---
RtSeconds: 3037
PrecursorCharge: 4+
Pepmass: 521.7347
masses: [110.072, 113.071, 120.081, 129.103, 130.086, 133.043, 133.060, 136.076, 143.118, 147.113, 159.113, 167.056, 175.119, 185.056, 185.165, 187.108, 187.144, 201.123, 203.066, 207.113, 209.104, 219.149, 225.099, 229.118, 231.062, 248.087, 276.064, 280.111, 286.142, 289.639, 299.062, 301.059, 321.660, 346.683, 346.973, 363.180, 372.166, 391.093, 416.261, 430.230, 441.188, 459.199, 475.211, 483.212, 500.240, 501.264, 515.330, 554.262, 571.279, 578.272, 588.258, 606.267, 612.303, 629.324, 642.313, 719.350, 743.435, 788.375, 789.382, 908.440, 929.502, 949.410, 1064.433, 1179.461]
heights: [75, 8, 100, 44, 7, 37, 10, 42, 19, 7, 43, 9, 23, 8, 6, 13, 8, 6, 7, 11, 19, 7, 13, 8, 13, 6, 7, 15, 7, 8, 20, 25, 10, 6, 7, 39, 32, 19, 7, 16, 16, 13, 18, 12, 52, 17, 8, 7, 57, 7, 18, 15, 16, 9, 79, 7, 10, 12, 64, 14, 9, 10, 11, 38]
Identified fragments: y1 +R (175.119) | y3 +GM (363.180) | y4 +H (500.240) | y5 +A (571.279) | y5++ (286.142) | y6 +A (642.313) | y6++ (321.660) | y7 +F (789.382) | y8 +C[Carbamidomethyl] (949.410) | y8++ (475.211) | y9 +D (1064.433) | y10 +D (1179.461) | b3 +YAH (372.166) | b4 +S (459.199) | b5 +F (606.267) | b6 +L (719.350) | y4-NH3 (483.212) | b4-H2O (441.188) | b5-H2O (588.258) | b7-H2O (788.375) | a2 (207.113) | a5 (578.272) | internal SV-CO (159.113) | internal SV (187.108) | internal LS (201.123) | internal DD-CO (203.066) | internal AH (209.104) | internal HS (225.099) | internal DD (231.062) | internal DC[Carbamidomethyl] (276.064) | internal DDC[Carbamidomethyl] (391.093) | immonium H (110.072) | immonium F (120.081) | immonium C(cam) (133.043) | immonium Y (136.076)
Putative IDs:
  YAHSFLSVDDC[Carbamidomethyl]FAAHGMR, probability 99%
Explained intensity: 73%
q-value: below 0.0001
From protein: Diaminopropionate ammonia-lyase (ygeX, A0A0B7GRS5)
Residues: 308-325
Stretches of unproven order: Y1-H3, S7-V8, G16-M17
Probable co-eluting peptide: LDADLVIAGR/2 at m/z 521.80, with b2 (229.118) | y4 (416.261) | y5 (515.330) | y7 (743.435) | y9 (929.502)

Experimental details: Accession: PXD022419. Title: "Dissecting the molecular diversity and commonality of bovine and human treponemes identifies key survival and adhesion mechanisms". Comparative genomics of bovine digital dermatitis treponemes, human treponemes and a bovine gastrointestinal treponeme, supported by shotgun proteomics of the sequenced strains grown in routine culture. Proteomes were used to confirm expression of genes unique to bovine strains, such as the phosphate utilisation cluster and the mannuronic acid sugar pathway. The sample: material: cell pellet. The protease here was trypsin. Recorded on Q Exactive.